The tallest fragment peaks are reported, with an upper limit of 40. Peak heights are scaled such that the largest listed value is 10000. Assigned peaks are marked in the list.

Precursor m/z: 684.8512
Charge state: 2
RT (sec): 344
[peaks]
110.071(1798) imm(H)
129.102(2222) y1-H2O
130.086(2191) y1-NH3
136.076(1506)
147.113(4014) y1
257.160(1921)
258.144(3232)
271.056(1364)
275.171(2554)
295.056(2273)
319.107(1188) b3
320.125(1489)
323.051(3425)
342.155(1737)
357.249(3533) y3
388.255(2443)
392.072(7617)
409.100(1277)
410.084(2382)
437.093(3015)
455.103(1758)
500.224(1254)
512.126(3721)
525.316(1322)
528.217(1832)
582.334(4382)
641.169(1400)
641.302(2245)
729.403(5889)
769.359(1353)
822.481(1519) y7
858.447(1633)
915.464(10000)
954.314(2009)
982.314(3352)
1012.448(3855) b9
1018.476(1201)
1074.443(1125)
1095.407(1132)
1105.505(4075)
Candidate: C[Carbamidomethyl]GTEVHSLQPLK
How sure: 90%
PTMs: carbamidomethylation on C1 | Calculated mass: 1367.6867 Da | Bonds covered: 4 of 11 | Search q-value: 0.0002 | Precursor neutral mass: 1367.688 Da | Order not shown by the fragments: C1-T3, E4-V5, H6-Q9, P10-L11

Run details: Protein digestion was performed with trypsin. Data acquired on Orbitrap Fusion Lumos.